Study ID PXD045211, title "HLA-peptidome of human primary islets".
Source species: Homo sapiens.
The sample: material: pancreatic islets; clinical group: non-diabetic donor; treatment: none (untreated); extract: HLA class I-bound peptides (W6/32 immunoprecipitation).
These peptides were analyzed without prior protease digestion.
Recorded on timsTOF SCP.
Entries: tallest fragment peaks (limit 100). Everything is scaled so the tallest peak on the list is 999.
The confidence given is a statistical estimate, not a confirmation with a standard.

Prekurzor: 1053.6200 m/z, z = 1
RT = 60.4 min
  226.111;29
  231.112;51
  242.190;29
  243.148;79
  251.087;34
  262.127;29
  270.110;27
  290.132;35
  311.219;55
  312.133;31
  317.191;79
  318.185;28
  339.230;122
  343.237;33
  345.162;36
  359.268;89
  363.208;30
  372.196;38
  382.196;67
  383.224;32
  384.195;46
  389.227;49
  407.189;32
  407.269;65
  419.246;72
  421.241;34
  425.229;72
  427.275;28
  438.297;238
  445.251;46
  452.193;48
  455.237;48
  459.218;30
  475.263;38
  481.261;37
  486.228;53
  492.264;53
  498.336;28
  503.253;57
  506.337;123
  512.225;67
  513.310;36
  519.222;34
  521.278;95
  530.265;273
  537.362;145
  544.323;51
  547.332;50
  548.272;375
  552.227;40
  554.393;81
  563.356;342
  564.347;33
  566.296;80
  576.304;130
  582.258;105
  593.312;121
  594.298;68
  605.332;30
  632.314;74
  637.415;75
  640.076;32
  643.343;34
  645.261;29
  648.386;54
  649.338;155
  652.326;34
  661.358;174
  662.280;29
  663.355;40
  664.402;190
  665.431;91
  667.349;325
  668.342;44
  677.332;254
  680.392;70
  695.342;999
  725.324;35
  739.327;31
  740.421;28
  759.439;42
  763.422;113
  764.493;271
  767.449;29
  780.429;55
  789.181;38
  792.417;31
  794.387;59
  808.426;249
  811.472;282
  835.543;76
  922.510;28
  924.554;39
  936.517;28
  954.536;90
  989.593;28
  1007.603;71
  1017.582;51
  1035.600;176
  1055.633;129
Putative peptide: ELFTGFIKV (prob. 99%)
Modified residues: none | Molecular formula: C52H80N10O13 | Precursor mass error: +21.0 ppm | Protein: E3 ubiquitin-protein ligase synoviolin (SYVN1, Q86TM6) | Organism: Homo sapiens | Measured neutral mass: 1052.613 Da | Stretches of unproven order: none
Fragment annotation:
359.268  y(3)
506.337  y(4)
563.356  y(5)
664.402  y(6)
811.472  y(7)
924.554  y(8)
548.272  b(5)
695.342  b(6)
808.426  b(7)
936.517  b(8)
530.265  b(5)-H2O
677.332  b(6)-H2O
667.349  a(6)
780.429  a(7)
1035.600  precursor-H2O
318.185  GFI internal
668.342  a(6) iso1